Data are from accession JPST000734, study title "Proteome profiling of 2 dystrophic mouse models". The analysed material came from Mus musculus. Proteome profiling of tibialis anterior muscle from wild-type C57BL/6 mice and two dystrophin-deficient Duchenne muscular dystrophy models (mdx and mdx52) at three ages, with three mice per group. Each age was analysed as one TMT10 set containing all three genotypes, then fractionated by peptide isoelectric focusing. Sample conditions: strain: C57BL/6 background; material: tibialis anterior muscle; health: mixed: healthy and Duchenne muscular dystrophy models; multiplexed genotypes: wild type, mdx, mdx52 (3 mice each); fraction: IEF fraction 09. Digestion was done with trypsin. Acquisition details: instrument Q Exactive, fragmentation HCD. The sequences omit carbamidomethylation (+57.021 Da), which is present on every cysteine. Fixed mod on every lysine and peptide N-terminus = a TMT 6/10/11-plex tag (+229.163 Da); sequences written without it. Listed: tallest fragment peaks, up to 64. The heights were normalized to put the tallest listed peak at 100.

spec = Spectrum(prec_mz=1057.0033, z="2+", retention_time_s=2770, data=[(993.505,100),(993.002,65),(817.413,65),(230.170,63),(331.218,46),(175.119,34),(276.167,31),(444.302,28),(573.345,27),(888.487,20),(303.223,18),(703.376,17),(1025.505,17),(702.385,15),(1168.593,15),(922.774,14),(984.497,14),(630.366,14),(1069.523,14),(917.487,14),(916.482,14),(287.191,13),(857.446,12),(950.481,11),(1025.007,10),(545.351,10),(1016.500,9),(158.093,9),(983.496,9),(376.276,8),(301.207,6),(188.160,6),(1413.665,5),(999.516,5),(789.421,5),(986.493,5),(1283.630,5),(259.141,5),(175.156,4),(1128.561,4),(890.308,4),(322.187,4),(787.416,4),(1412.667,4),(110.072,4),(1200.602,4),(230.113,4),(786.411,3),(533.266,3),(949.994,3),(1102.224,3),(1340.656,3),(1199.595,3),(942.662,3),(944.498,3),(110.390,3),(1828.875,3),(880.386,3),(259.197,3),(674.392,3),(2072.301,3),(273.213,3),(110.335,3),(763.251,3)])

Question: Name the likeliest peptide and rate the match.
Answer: TLEEDVM[Oxidation]EAM[Oxidation]GIQETR
Assignment confidence: near certain, 99%
Lower-ranked matches: none found

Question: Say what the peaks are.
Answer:
| m/z | ion |
|---|---|
| 817.413 | b5 |
| 230.170 | intact tag |
| 331.218 | b1 |
| 175.119 | y1 |
| 276.167 | y2 |
| 444.302 | b2 |
| 573.345 | b3 |
| 888.487 | a6 |
| 303.223 | a1 |
| 703.376 | y6 |
| 1025.505 | prec-CH4SO++ 13C |
| 702.385 | b4 |
| 917.487 | b6 13C |
| 916.482 | b6 |
| 857.446 | y8-CH4SO |
| 1025.007 | prec-CH4SO++ |
| 545.351 | a3 |
| 158.093 | y1-NH3 |
| 999.516 | b7-CH4SO |
| 789.421 | a5 |
| 986.493 | y9-CH4SO |
| 259.141 | y2-NH3 |
| 1128.561 | b8-CH4SO |
| 1200.602 | b9-CH4SO 13C |
| 786.411 | y7-CH4SO |
| 533.266 | y4 |
| 1199.595 | b9-CH4SO |
| 674.392 | a4 |

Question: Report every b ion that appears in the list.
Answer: b1, b2, b3, b4, b5 and b6.

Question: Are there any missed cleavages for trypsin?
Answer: None.

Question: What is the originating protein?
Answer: Large ribosomal subunit protein uL24m (Mrpl24, Q9CQ06), residues 193 to 208.

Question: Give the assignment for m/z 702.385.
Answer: The ion b4 gives the peak at m/z 702.385; it corresponds to the first 4 residues (TLEE), charge 1+.